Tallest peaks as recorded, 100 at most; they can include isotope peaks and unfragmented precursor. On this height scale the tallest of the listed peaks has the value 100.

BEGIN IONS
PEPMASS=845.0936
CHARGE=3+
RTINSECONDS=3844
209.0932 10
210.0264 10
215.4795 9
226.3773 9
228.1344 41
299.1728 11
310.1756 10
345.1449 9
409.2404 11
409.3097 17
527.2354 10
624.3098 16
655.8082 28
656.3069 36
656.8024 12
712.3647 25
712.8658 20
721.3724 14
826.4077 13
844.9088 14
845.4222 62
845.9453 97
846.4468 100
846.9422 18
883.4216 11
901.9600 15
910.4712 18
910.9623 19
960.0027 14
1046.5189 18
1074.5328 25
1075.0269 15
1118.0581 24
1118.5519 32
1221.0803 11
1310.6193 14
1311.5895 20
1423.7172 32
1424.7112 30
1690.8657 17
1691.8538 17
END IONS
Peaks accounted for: y(2) = 310.1756; y(13) = 1423.7172; y(13)^2 = 712.3647; y(17)^2 = 910.4712; y(18)^2 = 960.0027; y(21)^2 = 1074.5328; y(22)^2 = 1118.0581; b(3) = 228.1344; b(4) = 299.1728; b(18) = 1690.8657; y(17)-NH3^2 = 901.9600; y(13)^2 isotope = 712.8658; y(21)^2 isotope = 1075.0269; y(22)^2 isotope = 1118.5519; y(13) isotope = 1424.7112
Interpretation: GGLASGGDVEPGLPVEVRGSNGAFYK - strong, 90%
Share of listed intensity explained: 35%
Bond coverage: 8 of 25
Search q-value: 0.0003
From protein: RNA-binding protein FXR2 (Fxr2, Q9WVR4)
Residues: 2-27
Taxon: Mus musculus
Precursor neutral mass: 2532.259 Da
Residues the ladder does not order: G1-L3, G6-D8, E10-L13, P14-R18, G19-F24, Y25-K26

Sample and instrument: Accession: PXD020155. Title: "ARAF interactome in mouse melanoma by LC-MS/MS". The origin of the sample is Mus musculus. Recorded for this sample: strain: NRAS-mutated mouse melanoma cells; material: cultured melanoma cells; medium: HAM F-12 with 10% fetal bovine serum; extract: anti-ARAF immunoprecipitation, on-bead tryptic digest. Digestion was done with trypsin. The fragmentation method was HCD, and the measurements were made on Q Exactive HF-X.